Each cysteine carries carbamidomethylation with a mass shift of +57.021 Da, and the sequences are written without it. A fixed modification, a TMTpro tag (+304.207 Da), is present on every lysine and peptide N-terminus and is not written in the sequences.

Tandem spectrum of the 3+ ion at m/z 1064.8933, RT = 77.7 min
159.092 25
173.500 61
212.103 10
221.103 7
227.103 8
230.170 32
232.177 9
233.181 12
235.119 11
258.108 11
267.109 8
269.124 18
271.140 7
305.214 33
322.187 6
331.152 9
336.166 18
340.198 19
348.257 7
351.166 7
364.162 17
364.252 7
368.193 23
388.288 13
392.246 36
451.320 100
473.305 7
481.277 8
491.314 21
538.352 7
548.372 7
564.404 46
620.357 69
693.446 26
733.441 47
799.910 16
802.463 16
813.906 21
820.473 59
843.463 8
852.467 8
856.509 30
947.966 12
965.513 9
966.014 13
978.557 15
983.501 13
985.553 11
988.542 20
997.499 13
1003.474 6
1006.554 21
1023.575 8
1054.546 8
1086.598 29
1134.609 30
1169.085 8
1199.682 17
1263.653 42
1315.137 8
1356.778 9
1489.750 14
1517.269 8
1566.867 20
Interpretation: SVELSWQEPEHPNGVITEYEIK (prob. 99%)
Mods: only the fixed ones | Precursor mass error: -1.7 ppm | Matched intensity: 77% | Bond coverage: 18 of 21 | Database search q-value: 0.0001 | Protein match: Ephrin type-A receptor 7 (Epha7, P54759) | Measured neutral mass: 3191.658 Da
Peak identities:
451.320	y1
564.404	y2
693.446	y3
856.509	y4
985.553	y5
1086.598	y6
1199.682	y7
1566.867	y11
852.467	y12^2+
965.513	y14^2+
392.246	b1
491.314	b2
620.357	b3
733.441	b4
820.473	b5
1006.554	b6
1134.609	b7
1263.653	b8
1489.750	b10
813.906	b11^2+
947.966	b14^2+
997.499	b15^2+
1169.085	b18^2+
1315.137	b20^2+
843.463	y12-H2O^2+
473.305	b2-H2O
802.463	b5-H2O
988.542	b6-H2O
364.252	a1
978.557	a6
212.103	PN internal
227.103	EP internal
235.119	HP internal
258.108	QE internal
267.109	EH internal
269.124	PNG internal
271.140	NGV internal
364.162	PEH internal
368.193	PNGV internal
481.277	PNGVI internal
159.092	imm W
305.214	whole tag
966.014	y14^2+ iso1

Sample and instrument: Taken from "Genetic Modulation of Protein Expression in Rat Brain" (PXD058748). Sampled organism(s): Rattus norvegicus. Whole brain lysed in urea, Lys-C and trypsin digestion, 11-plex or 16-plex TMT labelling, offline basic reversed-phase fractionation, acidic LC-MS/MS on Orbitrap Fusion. Sample conditions: material: whole brain. Enzyme: trypsin. The measurements used Orbitrap Fusion as the mass spectrometer and HCD for fragmentation.